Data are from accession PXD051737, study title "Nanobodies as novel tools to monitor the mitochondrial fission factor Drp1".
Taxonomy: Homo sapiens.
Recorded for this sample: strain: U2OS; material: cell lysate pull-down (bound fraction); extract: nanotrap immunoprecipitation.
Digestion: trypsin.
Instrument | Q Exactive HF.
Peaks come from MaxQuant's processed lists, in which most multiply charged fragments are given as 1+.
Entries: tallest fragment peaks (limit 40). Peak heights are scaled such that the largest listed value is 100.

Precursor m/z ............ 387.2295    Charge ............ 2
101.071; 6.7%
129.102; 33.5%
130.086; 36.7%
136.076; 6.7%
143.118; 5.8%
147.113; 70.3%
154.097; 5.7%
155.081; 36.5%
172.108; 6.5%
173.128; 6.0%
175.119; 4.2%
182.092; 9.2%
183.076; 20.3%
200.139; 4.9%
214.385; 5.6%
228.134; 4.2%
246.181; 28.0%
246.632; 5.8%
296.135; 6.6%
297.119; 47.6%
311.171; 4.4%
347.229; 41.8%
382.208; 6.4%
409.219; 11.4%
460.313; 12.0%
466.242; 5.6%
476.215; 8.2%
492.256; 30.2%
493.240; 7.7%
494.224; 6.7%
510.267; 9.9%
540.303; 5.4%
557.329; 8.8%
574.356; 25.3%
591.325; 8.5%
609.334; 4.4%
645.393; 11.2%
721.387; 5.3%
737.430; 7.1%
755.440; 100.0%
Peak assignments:
101.071: a1
129.102: y1-H2O
130.086: y1-NH3
147.113: y1
172.108: a2
182.092: b2-H2O
183.076: b2-NH3
200.139: internal NL-CO
228.134: internal NL
246.181: y2
296.135: b3-H2O
297.119: b3-NH3
347.229: y3
409.219: b4-H2O
460.313: y4
510.267: b5-H2O
557.329: y5-NH3
574.356: y5
609.334: b6-H2O
645.393: y6
Proposed peptides:
1) QANLTVK - secure, 99%
PTMs: none
Formula: C33H60N10O11
Precursor error: +0.2 ppm
Matched intensity: 59%
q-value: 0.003
Neutral mass: 772.444 Da
Specificity: one end was not made by the enzyme
Order taken from the database: none